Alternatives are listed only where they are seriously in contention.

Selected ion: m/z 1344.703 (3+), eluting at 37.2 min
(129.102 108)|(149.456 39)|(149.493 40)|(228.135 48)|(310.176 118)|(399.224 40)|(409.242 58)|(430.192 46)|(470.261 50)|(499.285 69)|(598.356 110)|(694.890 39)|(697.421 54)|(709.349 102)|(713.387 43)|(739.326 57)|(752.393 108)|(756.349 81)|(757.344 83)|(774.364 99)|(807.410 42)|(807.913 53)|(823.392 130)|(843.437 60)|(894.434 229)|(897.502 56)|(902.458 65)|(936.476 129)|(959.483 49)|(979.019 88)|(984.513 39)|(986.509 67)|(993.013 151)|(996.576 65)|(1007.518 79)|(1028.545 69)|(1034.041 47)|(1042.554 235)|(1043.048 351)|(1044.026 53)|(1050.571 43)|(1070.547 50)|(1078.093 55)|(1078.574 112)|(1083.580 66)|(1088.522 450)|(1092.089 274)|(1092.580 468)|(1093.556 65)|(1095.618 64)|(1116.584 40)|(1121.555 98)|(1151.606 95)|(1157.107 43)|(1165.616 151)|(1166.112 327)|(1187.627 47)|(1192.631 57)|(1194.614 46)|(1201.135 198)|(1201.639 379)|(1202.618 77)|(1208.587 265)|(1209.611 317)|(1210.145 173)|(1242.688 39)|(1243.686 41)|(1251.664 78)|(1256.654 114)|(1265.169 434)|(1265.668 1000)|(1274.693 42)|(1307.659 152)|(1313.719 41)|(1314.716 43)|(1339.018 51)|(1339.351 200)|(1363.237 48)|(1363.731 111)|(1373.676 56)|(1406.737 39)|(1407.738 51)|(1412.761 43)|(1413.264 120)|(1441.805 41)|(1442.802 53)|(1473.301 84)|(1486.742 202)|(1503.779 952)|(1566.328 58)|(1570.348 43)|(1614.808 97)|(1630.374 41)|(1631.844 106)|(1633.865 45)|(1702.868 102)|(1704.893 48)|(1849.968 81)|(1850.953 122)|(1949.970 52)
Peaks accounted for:
310.18: y2 +YK
409.24: y3 +V
709.35: y6 +GNE
823.39: y7 +N
894.43: y8 +A
1007.52: y9 +I
1121.56: y10 +N
1208.59: y11 +S
1307.66: y12 +V
1406.74: y13 +V
1503.78: y14 +P
752.39: y14^2
1631.84: y15 +Q
1702.87: y16 +A
1849.97: y17 +F
228.14: b2 +LN
430.19: b4 +SD
774.36: b8
902.46: b9 +K
959.48: b10 +G
1088.52: b11 +E
1373.68: b14 +PST
1486.74: b15 +L
1614.81: b16 +K
807.91: b16^2
843.44: b17^2 +A
936.48: b19^2 +GE
993.01: b20^2 +I
1042.55: b21^2 +V
1092.09: b22^2 +V
1165.62: b23^2 +F
1201.14: b24^2 +A
1265.17: b25^2 +Q
1363.24: b27^2 +PV
1412.76: b28^2 +V
129.10: y1-18
807.41: y15-18^2
1850.95: y36-17^2
756.35: b8-18
757.34: b8-17
984.51: b20-17^2
1034.04: b21-17^2
1083.58: b22-17^2
1157.11: b23-17^2
1192.63: b24-17^2
1256.65: b25-17^2
1339.02: prec-17^3
399.22: PSTL internal
598.36: PSTLKA internal
1043.05: b21^2 isotope
1166.11: b23^2 isotope
1201.64: b24^2 isotope
1265.67: b25^2 isotope
1339.35: prec-17^3 isotope
1363.73: b27^2 isotope
1407.74: y13 isotope
1413.26: b28^2 isotope
Peptide candidates: {"LNSDGSTVKGEPSTLKAGEIVVFAQPVVSNIANGNEVYK": "confident"}
Explained intensity: 74% | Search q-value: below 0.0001 | Source protein: Verru_Chthon cassette protein A (Amuc_0172, B2ULX2) | Measured neutral mass: 4031.087 Da

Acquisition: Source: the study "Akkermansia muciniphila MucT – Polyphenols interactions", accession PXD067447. In terms of species, the sample is from Akkermansia muciniphila ATCC BAA-835. Sample details: strain: MucT (ATCC BAA-835); material: cells; medium: basal medium; treatment: vehicle control; time: 21 h. Proteolysis: trypsin. Fragmentation was carried out by HCD, with Orbitrap Exploris 480 as the instrument.